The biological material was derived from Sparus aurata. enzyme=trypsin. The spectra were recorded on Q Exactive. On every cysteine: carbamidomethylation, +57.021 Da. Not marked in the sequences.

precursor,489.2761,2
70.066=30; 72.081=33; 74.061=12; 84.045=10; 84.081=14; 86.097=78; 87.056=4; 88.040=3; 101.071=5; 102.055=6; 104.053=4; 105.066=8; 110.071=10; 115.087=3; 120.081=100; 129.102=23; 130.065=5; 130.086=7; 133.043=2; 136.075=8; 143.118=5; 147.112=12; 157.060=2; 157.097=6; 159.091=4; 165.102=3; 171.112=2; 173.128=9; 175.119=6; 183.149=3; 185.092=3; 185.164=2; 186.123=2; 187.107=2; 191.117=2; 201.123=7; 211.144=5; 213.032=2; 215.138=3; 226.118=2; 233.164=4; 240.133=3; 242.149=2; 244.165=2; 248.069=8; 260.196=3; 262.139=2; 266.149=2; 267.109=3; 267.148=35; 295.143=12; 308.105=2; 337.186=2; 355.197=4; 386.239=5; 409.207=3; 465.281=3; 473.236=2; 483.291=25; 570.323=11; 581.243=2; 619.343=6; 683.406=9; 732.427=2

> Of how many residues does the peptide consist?
Length: 9 residues.

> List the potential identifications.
{"FFLSPPAAK": "very high"}

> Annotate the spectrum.
ion	m/z
y1	147.11
y4	386.24
y5	483.29
y5^2	242.15
y6	570.32
y7	683.41
b2	295.14
y1-H2O	129.10
y1-NH3	130.09
y2-NH3	201.12
a2	267.15
internal SP-CO	157.10
internal SP	185.09
internal PAA	240.13
internal PPA	266.15
internal PPAA	337.19
immonium P	70.07
immonium K-NH3	84.08
immonium L/I	86.10
immonium F	120.08

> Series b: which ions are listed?
b2.